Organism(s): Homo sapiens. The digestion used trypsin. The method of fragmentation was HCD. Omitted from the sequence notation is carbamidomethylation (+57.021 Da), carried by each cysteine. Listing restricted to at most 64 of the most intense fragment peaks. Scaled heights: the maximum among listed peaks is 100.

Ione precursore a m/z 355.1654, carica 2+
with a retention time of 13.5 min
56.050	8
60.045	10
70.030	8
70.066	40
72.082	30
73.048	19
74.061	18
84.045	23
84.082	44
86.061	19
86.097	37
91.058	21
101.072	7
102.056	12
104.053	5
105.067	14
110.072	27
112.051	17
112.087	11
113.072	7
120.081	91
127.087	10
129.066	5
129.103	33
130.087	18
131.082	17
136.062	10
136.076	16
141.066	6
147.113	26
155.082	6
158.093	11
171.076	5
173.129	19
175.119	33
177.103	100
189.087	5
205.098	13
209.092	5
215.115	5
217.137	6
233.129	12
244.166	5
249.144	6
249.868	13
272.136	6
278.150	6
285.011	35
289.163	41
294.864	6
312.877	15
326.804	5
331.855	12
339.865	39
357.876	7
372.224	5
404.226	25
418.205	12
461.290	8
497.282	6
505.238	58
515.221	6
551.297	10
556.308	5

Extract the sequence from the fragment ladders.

The 2+ precursor at m/z 355.1654 corresponds to a neutral mass of 708.316 Da.

With water plus a proton (19.018) as the starting point, the y ladder from the C-terminus reads:
y1 175.119: +156.101 = R
y ion 289.163: +114.044 = a gap consistent with N, or G + G
y ion 418.205: +129.042 = E
y ion 505.238: +87.033 = S
Gap between the last y ion and the whole peptide (MH+): 204.09 = possibly F + G (order not shown)

Partial sequence: [204.09]SE[114.044]R.

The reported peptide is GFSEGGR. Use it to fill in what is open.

GF weighs 204.090, for the gap of 204.09.
GG weighs 114.043, for the gap of 114.044.
The peptide's calculated mass is 708.319 Da.

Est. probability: 0.95
Peak identities: 60.045 = immonium S, 84.045 = immonium E-H2O, 102.056 = immonium E, 112.087 = immonium R-NH3, 120.081 = immonium F, 158.093 = y1-NH3, 175.119 = y1, 177.103 = a2, 205.098 = b2, 215.115 = y2-NH3, 272.136 = y3-NH3, 289.163 = y3, 418.205 = y4, 505.238 = y5